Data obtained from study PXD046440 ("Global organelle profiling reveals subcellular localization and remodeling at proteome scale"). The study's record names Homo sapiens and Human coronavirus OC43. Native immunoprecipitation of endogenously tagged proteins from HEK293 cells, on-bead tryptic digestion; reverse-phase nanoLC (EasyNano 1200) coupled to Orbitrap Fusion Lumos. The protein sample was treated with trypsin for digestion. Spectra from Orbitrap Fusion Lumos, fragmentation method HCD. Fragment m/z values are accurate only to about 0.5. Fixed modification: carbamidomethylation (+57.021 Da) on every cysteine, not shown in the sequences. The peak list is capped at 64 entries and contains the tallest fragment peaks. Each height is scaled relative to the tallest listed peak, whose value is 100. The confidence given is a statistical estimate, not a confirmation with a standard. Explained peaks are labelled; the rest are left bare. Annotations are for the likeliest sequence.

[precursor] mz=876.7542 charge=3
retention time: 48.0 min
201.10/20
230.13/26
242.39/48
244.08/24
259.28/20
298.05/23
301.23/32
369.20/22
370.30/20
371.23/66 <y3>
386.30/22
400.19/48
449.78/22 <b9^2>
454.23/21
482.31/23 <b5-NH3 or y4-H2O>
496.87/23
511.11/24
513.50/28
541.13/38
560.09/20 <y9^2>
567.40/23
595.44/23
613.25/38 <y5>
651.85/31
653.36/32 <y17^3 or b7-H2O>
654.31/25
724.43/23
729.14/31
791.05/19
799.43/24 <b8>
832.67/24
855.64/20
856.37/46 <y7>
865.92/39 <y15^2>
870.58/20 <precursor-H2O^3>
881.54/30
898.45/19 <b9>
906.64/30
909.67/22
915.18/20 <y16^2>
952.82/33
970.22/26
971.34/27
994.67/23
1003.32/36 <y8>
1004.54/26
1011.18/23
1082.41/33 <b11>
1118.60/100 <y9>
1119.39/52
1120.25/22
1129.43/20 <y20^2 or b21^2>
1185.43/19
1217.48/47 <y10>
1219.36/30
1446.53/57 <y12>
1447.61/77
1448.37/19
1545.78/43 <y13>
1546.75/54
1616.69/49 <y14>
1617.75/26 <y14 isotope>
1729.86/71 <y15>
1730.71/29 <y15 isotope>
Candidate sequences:
1) AGLQEGDQVLAVNDVDFQDIEHSK as its M+1 isotope [0.45]
2) AGLQEGDQVLAVN(+0.98)DVDFQDIEHSK [0.40]
3) something else [0.15]
Precursor neutral mass: 2627.241 Da (M+1 peak)